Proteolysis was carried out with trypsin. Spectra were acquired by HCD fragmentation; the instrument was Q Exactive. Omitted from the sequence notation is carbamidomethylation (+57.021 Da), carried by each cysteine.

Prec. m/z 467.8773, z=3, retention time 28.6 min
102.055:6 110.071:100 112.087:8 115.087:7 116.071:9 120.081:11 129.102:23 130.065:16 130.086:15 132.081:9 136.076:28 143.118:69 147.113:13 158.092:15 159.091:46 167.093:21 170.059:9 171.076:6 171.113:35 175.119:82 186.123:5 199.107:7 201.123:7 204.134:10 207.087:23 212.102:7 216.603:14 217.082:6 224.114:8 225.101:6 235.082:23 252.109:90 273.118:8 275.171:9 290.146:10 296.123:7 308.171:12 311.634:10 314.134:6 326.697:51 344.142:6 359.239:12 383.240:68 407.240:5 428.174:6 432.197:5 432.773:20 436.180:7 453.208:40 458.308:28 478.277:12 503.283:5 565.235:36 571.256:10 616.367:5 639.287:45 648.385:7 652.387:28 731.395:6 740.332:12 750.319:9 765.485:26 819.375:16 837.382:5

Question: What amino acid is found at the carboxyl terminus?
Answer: It is arginine (R).

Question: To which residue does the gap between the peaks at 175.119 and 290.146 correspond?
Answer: The difference is 115.027, which corresponds to aspartate (D), residue mass 115.027.

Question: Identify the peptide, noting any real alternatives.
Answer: HNPTDPTWYDR, 99%

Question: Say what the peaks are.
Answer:
ion	m/z
imm H	110.071
imm R-17	112.087
imm Y	136.076
y1-17	158.092
imm W	159.091
int PT-28	171.113
y1	175.119
int PT	199.107
int NP	212.102
b4-18^2	216.603
int TD	217.082
a2	224.114
b2-17	235.082
b2	252.109
y2-17	273.118
y2	290.146
int PTD-18	296.123
y4-17^2	311.634
int PTD	314.134
int NPTD	428.174
b4-18	432.197
y3-17	436.180
y3	453.208
b5	565.235
y4	639.287
y5	740.332
y6-18	819.375
y6	837.382

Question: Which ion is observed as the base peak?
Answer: Ion imm H is the peak at m/z 110.071: the immonium ion of histidine.

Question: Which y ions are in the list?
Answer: y1, y2, y3, y4, y5 and y6.

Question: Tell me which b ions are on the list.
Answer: b2 and b5.

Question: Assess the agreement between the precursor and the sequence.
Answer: theoretical_mz=467.8776; error=-0.6 ppm.